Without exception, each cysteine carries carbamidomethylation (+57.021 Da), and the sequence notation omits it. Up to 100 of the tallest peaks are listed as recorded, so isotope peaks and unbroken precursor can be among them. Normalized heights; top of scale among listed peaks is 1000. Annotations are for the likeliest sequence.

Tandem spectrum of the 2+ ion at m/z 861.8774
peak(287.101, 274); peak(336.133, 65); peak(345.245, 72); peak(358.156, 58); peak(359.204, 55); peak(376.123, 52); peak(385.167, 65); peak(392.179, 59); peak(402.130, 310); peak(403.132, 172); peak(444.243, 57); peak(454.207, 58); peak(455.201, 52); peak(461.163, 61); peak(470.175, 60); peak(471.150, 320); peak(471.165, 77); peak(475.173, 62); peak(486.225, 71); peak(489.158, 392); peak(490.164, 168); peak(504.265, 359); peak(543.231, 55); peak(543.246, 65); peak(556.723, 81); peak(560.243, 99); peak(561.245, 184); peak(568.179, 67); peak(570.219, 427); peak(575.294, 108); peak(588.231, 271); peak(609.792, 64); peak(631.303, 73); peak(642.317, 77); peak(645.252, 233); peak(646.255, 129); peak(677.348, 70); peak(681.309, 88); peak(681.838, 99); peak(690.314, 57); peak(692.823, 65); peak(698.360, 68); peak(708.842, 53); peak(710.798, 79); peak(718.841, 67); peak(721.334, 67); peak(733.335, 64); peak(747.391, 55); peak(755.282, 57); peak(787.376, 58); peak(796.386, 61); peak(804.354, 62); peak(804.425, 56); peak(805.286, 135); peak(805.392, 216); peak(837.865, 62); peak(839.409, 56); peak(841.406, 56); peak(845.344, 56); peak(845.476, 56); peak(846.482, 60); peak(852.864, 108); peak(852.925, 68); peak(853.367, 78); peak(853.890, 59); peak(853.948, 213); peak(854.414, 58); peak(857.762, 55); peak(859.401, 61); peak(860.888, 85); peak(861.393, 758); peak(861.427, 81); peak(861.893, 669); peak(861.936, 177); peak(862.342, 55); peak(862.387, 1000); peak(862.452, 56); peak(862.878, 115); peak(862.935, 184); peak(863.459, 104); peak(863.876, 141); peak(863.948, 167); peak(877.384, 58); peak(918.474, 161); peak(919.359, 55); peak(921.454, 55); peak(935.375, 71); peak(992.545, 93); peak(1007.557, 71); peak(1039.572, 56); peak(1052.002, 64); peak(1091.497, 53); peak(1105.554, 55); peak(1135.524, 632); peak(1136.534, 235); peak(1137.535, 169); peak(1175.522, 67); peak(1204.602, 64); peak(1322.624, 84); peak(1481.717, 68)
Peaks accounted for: 504.265 [y4] | 575.294 [y5] | 805.392 [y7] | 918.474 [y8] | 1135.524 [y10] | 718.841 [y13++] | 287.101 [b2] | 402.130 [b3] | 489.158 [b4] | 588.231 [b5] | 645.252 [b6] | 805.286 [b7] | 787.376 [y7-H2O] | 471.150 [b4-H2O] | 570.219 [b5-H2O] | 852.864 [parent-H2O++] | 358.156 [internal EEV] | 403.132 [b3 isotope] | 490.164 [b4 isotope] | 646.255 [b6 isotope] | 853.367 [parent-H2O++ isotope] | 1136.534 [y10 isotope] | 1137.535 [y10 2nd isotope]
Candidate peptides:
- (+26)-MEDSVGCLETAEEVK (good)
Monoisotopic mass: 1721.7488 Da; Mass error: -5.0 ppm; Intensity explained: 39%; Bond coverage: 9 of 14; Organism: Homo sapiens; Observed mass: 1721.740 Da; Stretches of unproven order: M1-E2, E9-T10, E12-K15

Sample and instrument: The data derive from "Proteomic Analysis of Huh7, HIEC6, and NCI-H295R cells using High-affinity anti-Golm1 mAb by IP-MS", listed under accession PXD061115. The biological material was derived from Homo sapiens. Proteolytic enzyme: trypsin. MS used: Bruker Daltonics timsTOF series.